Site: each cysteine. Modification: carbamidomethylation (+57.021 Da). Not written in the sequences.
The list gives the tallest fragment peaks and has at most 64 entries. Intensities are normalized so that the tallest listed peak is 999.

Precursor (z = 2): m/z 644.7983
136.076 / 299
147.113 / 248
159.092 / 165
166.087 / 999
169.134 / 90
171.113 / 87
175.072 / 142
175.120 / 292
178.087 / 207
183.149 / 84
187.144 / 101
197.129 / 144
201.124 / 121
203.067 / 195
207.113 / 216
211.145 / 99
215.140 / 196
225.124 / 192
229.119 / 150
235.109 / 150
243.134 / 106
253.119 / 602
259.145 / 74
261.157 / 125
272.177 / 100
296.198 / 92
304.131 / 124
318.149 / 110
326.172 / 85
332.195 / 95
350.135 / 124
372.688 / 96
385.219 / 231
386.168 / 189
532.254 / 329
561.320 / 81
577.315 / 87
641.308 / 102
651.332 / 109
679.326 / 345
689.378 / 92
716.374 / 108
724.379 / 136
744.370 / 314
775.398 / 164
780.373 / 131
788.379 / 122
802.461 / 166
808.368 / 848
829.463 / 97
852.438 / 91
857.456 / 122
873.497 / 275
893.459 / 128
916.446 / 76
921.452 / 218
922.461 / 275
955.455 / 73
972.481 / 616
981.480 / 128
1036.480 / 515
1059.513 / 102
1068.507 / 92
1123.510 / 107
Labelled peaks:
- y1, 166.087
- y2, 253.119
- b3, 385.219
- b4, 532.254
- b5, 679.326
- b6, 808.368
- b7, 921.452
- b8, 1036.480
- b9, 1123.510
- y2-H2O, 235.109
- y3-H2O, 350.135
- b6-CH4SO, 744.370
- b7-CH4SO, 857.456
- b8-CH4SO, 972.481
- b9-CH4SO, 1059.513
- a5, 651.332
- a6, 780.373
- a7, 893.459
Best hit: RLDM(+15.99)FELDSF (confidence 99%)
Modifications: oxidation on M4
Formula: C57H85N13O19S
Intensity explained: 48%
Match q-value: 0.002
Observed mass: 1287.582 Da

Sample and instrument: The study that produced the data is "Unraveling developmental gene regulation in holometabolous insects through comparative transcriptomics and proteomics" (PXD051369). Source species: Bombyx mori. Sample conditions: material: whole animal; time: pupa, day 3 post-pupation; stage: pupa. Enzyme used for proteolysis: trypsin. The instrument in this experiment was Orbitrap Exploris 480; ions were fragmented by HCD.